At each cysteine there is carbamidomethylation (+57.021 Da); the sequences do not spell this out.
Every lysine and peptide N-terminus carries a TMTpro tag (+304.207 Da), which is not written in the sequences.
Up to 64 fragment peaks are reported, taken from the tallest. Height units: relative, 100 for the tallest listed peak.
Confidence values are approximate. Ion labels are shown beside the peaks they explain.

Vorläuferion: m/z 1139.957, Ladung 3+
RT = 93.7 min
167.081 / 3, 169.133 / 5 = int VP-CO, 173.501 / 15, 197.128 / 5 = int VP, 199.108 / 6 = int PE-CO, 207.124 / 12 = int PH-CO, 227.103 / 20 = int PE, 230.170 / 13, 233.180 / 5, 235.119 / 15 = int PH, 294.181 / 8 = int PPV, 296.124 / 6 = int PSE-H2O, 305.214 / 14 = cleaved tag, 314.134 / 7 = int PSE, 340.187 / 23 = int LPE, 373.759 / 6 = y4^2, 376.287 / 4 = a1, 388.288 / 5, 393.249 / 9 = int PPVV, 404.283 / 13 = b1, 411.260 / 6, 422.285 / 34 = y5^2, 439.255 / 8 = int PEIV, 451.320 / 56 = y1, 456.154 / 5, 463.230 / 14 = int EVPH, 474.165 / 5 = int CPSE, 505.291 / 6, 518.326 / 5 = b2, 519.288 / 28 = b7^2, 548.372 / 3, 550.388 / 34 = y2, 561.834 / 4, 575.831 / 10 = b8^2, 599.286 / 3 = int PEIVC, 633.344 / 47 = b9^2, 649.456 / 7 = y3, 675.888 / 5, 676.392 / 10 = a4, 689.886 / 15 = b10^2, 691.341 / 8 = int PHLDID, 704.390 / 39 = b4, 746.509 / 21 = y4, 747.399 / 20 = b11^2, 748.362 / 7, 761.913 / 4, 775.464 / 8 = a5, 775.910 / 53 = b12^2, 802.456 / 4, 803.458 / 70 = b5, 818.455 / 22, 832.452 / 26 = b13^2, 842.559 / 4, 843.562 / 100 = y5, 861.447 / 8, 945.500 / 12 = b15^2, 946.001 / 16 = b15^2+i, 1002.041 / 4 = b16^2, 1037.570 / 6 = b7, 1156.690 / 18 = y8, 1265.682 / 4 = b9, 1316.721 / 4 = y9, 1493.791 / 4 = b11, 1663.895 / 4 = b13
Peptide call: VNGEVPHLDIDGLPEIVCPSEPPVVK, probability 0.99
Mods: only the fixed ones | Explained intensity: 88% | Backbone bonds with an ion: 20 of 25 | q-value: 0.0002 | Protein's organism: Rattus norvegicus | Measured neutral mass: 3416.849 Da | Order taken from the database: G3-E4, P6-H7, P14-E15, P19-E21

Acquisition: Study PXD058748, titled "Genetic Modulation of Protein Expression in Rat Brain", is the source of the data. The specimen is from Rattus norvegicus. Experimental condition: material: whole brain. Proteins were digested with trypsin. Instrument: Orbitrap Fusion; fragmentation: HCD.